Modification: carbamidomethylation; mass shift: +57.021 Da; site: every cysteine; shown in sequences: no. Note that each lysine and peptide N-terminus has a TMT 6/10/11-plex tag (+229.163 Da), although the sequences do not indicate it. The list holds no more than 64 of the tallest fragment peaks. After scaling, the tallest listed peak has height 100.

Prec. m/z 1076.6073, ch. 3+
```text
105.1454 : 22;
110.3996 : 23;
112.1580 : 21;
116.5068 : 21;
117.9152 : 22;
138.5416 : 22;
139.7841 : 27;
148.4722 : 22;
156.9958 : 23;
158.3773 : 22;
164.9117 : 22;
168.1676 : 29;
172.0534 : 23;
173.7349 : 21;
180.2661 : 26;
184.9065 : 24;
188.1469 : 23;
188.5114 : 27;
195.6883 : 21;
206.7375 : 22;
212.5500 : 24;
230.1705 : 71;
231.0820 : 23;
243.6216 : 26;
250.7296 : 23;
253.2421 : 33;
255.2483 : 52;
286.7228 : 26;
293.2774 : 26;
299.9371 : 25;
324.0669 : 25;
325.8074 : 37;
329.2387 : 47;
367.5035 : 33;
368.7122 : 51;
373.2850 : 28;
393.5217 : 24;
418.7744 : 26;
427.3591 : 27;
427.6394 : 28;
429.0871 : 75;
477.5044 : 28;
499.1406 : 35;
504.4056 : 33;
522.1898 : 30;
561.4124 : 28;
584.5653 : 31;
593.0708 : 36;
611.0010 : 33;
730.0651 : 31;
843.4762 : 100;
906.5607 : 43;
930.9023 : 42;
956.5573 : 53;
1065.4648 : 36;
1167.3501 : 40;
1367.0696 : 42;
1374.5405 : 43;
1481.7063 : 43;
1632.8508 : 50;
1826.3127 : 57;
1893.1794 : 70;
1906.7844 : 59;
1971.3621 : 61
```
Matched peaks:
m/z 906.5607: y6
m/z 329.2387: b1
m/z 843.4762: b7
m/z 956.5573: b8
m/z 230.1705: intact tag
Best candidate: VPSATSAIITNDGIGINPAQTAGNVFLK - tentative

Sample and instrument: Sample source (organism): Cyprinodon variegatus. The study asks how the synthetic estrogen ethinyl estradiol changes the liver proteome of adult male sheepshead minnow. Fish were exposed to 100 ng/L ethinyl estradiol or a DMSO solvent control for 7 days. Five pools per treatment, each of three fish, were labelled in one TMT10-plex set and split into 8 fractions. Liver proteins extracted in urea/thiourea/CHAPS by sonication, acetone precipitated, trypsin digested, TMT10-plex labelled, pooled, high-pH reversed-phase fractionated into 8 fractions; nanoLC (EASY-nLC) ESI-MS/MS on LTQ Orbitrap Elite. Conditions of this sample: run type: fraction series; material: liver; sex: male; TMT mix: 5 ethinyl estradiol 100 ng/L pools and 5 solvent control (DMSO) pools; time: 7 days exposure. enzyme=trypsin. Data acquired on LTQ Orbitrap Elite.